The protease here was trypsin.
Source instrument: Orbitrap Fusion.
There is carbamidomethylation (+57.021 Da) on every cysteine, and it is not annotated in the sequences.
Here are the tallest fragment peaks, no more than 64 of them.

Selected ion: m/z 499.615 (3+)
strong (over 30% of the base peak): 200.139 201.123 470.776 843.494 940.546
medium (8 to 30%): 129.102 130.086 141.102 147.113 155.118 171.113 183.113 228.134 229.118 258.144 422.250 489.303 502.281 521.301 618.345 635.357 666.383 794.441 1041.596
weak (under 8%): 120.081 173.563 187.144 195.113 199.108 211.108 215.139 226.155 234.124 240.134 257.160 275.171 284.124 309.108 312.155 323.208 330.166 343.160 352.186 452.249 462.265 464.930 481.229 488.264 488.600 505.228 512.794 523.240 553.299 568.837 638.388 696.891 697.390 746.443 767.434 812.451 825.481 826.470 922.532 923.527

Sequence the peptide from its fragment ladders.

Taking the precursor at m/z 499.615 with its charge of 3+, we get a neutral mass of 1495.823 Da.

y series (read from the C-terminus; start 19.018, water plus a proton):
y1 147.113: +128.095 = K
y2 275.171: +128.058 = Q
y4 489.303: +214.132 = possibly L/I + T
y5 618.345: +129.042 = E
y6 746.443: +128.098 = K
y7 843.494: +97.051 = P
y8 940.546: +97.052 = P
y9 1041.596: +101.050 = T
From the final y ion to the full peptide (MH+): 455.23 = a stretch that the mass alone does not identify

b fragments, read from the N-terminus, starting with one proton (1.007):
b2 228.134: +227.127 = possibly A + R, or L/I + N, or Q + V
b3 343.160: +115.026 = D

From b 343.160, y 1041.596 and the neutral mass: 113.08 = L/I

Partial sequence: [227.127]DLTPPKE[214.132]QK. L stands for leucine or isoleucine, which have the same mass.

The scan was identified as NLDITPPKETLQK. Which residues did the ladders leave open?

The gap of 227.127 is NL, calculated 227.127.
The gap of 214.132 is TL, calculated 214.132.
The whole peptide comes to 1495.825 Da, against 1495.823 measured.

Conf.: confident, 99%
Explained peaks: 470.776 is y8²⁺, 200.139 is a2, 940.546 is y8, 201.123 is int(LD-CO), 843.494 is y7, 229.118 is int(LD), 521.301 is y9²⁺, 129.102 is y1-H2O, 228.134 is b2, 635.357 is y11²⁺, 422.250 is y7²⁺, 147.113 is y1, 618.345 is y5, 171.113 is int(TP-CO), 130.086 is y1-NH3, 666.383 is int(PPKETL), 1041.596 is y9, 489.303 is y4, 258.144 is y2-NH3, 330.166 is int(DIT), 746.443 is y6, 323.208 is int(PPK), 697.390 is int(PKETLQ), 275.171 is y2, 211.108 is b2-NH3, 462.265 is y8-NH3²⁺, 199.108 is int(TP), 226.155 is int(PK), 923.527 is y8-NH3, 215.139 is int(IT), 826.470 is y7-NH3, 922.532 is y8-H2O, 187.144 is int(IT-CO), 452.249 is int(PPKE), 343.160 is b3, 257.160 is y2-H2O, 195.113 is int(PP), 825.481 is y7-H2O, 553.299 is int(PPKET), 568.837 is y10-H2O²⁺, 312.155 is int(DIT-H2O)